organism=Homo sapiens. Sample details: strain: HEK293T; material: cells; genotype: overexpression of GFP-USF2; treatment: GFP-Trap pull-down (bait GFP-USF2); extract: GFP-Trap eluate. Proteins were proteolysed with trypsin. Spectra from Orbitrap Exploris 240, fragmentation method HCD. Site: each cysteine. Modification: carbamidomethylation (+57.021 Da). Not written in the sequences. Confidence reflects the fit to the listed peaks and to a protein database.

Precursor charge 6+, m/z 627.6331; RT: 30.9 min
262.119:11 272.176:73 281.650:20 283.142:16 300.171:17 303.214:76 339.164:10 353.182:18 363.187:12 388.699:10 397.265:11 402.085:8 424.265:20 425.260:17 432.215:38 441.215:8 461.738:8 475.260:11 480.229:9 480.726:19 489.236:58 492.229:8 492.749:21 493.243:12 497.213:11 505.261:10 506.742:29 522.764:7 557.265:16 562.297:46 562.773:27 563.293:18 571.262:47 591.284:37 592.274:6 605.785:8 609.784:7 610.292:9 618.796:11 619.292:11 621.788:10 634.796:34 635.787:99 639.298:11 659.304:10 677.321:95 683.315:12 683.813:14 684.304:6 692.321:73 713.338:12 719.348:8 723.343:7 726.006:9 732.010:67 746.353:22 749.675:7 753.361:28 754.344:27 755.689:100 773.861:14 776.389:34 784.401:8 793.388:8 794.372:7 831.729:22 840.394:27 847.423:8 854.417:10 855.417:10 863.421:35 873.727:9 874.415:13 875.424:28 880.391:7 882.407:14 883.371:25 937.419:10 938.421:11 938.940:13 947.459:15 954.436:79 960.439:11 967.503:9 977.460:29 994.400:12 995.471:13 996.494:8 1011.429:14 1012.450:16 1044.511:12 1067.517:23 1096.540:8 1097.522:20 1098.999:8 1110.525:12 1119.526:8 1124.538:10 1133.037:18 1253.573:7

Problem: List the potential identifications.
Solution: RPLGFGSCHEELYSSRPYGALDSGFNSVDSGDKR (prob. 0.99)

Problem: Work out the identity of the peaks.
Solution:
303.214  y2
475.260  y4
562.297  y5
281.650  y5^2+
677.321  y6
339.164  y6^2+
776.389  y7
388.699  y7^2+
863.421  y8
432.215  y8^2+
977.460  y9
489.236  y9^2+
1124.538  y10
562.773  y10^2+
591.284  y11^2+
634.796  y12^2+
424.265  b4
875.424  b8
506.742  b9^2+
571.262  b10^2+
635.787  b11^2+
692.321  b12^2+
773.861  b13^2+
938.940  b16^2+
1097.522  b19^2+
732.010  b19^3+
1133.037  b20^2+
755.689  b20^3+
793.388  b21^3+
831.729  b22^3+
659.304  y6-18
960.439  y9-17
480.229  y9-18^2+
480.726  y9-17^2+
1098.999  y21-18^2+
995.471  b9-17
683.315  b12-18^2+
683.813  b12-17^2+
847.423  a8
262.119  internal FN

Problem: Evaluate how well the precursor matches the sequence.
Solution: The theoretical value, m/z 627.6295, yields a relative error of +5.7 ppm.

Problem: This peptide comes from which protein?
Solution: DISP complex protein LRCH3 (LRCH3, Q96II8), residues 289 to 322.

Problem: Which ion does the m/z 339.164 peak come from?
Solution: At m/z 339.164 the ion is y6^2+, which denotes the last 6 residues (DSGDKR), charge 2+.